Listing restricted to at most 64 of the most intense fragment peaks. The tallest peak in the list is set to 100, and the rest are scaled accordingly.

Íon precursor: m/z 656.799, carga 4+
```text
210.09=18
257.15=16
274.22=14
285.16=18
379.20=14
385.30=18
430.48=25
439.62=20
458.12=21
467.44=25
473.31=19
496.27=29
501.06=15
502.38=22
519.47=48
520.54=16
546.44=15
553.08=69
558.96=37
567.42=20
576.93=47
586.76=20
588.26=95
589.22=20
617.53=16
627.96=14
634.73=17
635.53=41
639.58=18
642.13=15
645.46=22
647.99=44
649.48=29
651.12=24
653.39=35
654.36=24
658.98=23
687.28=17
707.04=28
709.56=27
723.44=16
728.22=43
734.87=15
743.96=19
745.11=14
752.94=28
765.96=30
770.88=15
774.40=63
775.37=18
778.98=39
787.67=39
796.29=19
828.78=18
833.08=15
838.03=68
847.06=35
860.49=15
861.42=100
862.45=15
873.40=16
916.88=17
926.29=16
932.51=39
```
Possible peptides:
1. HFNSYRPHNYTSSTASWSRYY [99%]
Mods: none; Matched intensity: 33%; Cleavages seen: 9 of 20; Source protein: Uncharacterized protein (CELE_ZK1058.9, C9IY21); Location: 292-312; Taxon: Caenorhabditis elegans; Measured neutral mass: 2623.167 Da; Order taken from the database: H1-F2, N3-Y10, S18-Y21
Peak annotations:
257.15: a2
285.16: b2
588.26: y4
589.22: y4 13C
658.98: b10++
709.56: b11++
752.94: b12++
774.40: y5
775.37: y5 13C
796.29: b13++
838.03: b14-H2O++
847.06: b14++
861.42: y6
862.45: y6 13C
932.51: y7

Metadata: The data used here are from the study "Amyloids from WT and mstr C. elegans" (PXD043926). The sample comes from Caenorhabditis elegans. Recorded for this sample: strain: N2; genotype: wild type; material: whole worms; time: young adult; extract: amyloid enrichment (water-recovered, NaCl-precipitated insoluble fraction). Protein cleavage by trypsin. The peptide ions were fragmented by HCD; the mass spectrometer was Orbitrap Fusion Lumos. Fragment tolerance: 0.5 m/z.